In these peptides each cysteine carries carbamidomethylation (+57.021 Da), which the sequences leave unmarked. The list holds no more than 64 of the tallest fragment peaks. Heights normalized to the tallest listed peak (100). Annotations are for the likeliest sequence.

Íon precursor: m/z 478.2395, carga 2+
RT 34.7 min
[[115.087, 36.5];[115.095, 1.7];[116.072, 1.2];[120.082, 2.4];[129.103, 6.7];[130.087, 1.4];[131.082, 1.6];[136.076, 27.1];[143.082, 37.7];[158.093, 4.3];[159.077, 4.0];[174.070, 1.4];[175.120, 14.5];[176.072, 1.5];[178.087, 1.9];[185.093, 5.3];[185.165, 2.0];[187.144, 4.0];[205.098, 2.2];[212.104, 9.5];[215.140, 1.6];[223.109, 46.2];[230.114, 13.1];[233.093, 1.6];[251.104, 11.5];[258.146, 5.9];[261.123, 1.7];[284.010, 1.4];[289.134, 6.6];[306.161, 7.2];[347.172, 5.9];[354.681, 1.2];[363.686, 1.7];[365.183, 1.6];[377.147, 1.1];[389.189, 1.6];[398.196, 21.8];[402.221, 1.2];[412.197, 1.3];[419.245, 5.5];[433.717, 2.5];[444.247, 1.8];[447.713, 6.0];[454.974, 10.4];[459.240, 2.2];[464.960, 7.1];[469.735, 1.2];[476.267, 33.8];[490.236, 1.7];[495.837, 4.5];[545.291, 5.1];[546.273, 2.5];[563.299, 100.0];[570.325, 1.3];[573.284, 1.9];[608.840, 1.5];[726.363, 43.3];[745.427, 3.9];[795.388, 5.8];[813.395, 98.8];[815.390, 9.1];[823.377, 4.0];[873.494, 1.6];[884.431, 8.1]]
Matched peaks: 175.12 is y1 +R, 306.16 is y2 +M, 419.25 is y3 +L, 476.27 is y4 +G, 563.30 is y5 +S, 726.36 is y6 +Y, 363.69 is y6++, 813.40 is y7 +S, 884.43 is y8 +A, 143.08 is b2 +AA, 230.11 is b3 +S, 158.09 is y1-NH3, 289.13 is y2-NH3, 402.22 is y3-NH3, 459.24 is y4-NH3, 545.29 is y5-H2O, 546.27 is y5-NH3, 354.68 is y6-H2O++, 795.39 is y7-H2O, 398.20 is y7-H2O++, 433.72 is y8-H2O++, 212.10 is b3-H2O, 115.09 is a2, 131.08 is int. AS-CO, 159.08 is int. AS, 223.11 is int. SY-CO, 233.09 is int. SY-H2O, 251.10 is int. SY, 258.15 is int. SGL, 389.19 is int. SGLM, 136.08 is Y immonium
Putative peptide: AASYSGLMR
Estimated probability: 0.99
Bond coverage: 8 of 8
Stretches of unproven order: none

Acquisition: Origin (species): Homo sapiens. MS/MS fragmentation: HCD.